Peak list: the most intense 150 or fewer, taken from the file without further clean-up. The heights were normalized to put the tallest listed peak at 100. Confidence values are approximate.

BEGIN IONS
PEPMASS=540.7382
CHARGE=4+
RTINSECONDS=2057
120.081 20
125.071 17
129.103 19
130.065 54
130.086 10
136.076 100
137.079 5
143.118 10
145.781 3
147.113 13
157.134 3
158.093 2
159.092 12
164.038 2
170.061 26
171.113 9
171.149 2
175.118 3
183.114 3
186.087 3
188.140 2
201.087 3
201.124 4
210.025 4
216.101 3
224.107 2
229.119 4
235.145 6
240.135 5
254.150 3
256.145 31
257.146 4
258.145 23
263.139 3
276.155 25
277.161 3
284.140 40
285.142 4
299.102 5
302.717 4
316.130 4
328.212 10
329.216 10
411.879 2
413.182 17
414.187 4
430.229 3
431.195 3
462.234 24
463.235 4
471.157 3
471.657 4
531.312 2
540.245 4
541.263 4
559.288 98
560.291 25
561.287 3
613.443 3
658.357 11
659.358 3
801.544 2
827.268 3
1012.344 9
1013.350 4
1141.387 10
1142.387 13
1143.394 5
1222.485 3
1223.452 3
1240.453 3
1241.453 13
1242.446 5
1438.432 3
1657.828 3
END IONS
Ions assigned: 129.103 y1-H2O+, 130.065 y2-NH3++, 130.086 y1-NH3+, 136.076 imm. Y, 137.079 imm. Y 13C, 143.118 a2+, 147.113 y1+, 158.093 int GQ-CO, 159.092 imm. W, 171.113 b2+, 183.114 int SL-H2O, 186.087 int GQ, 201.087 int AE, 201.124 int SL, 229.119 int EV, 235.145 int VY-CO, 256.145 int PW-CO, 257.146 int PW-CO 13C, 258.145 y2-H2O+, 263.139 int VY, 276.155 y2+, 277.161 y2+ 13C, 284.140 int PW, 285.142 int PW 13C, 316.130 int WE, 413.182 int PWE, 414.187 int PWE 13C, 462.234 y3+, 463.235 y3+ 13C, 559.288 y4+, 560.291 y4+ 13C, 658.357 y5+, 659.358 y5+ 13C, 827.268 b7+, 1012.344 b9+, 1013.350 b9+ 13C, 1141.387 b10+, 1142.387 b10+ 13C, 1143.394 b10+ 13C2, 1240.453 b11+
Proposed peptide: LGQSLDC[Carbamidomethyl]NAEVYVVPWEK with an iron(III) ion in place of three protons (+52.911 Da) (unlocalised)
Confidence in the match: 90%
From protein: Kininogen-1 (KNG1, P01042) | Location: 345-362 | Species: Homo sapiens

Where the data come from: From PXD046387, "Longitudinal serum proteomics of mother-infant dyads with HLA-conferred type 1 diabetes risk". The sample was sourced from Homo sapiens. The sample: material: serum; clinical group: HLA-conferred type 1 diabetes risk. The digestion used trypsin. Instrument: Q Exactive HF, HCD.